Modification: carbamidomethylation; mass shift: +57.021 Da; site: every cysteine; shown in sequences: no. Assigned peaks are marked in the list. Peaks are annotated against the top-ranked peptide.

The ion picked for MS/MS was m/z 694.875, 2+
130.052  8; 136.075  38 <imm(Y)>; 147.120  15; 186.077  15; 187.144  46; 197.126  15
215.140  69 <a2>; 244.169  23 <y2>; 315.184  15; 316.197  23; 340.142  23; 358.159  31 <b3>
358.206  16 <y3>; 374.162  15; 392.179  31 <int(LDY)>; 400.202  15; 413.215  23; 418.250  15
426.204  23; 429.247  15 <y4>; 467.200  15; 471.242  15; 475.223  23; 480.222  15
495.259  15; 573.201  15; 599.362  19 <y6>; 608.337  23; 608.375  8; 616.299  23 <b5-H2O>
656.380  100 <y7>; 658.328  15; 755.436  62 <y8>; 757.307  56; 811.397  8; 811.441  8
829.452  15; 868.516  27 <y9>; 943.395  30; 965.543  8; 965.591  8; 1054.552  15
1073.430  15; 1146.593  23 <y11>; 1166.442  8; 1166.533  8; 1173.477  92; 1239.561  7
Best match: ELDYLVGAVANPK (confidence 99%)
Share of listed intensity explained: 41%
Bonds covered: 9 of 12
From protein: Phosphoglycerate kinase (LOC101506568, A0A1S2XFX7)
Taxon: Cicer arietinum
Observed mass: 1387.735 Da

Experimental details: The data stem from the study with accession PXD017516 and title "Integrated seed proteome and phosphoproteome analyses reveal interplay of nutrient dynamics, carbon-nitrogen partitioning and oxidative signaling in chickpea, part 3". The analysed material came from Cicer arietinum. Phenol extraction with methanolic ammonium acetate precipitation, TFE-based in-solution trypsin digestion, TiO2 phosphopeptide enrichment; LC-MS/MS on TripleTOF 6600. Protease for the digest: trypsin. Recorded on TripleTOF 6600.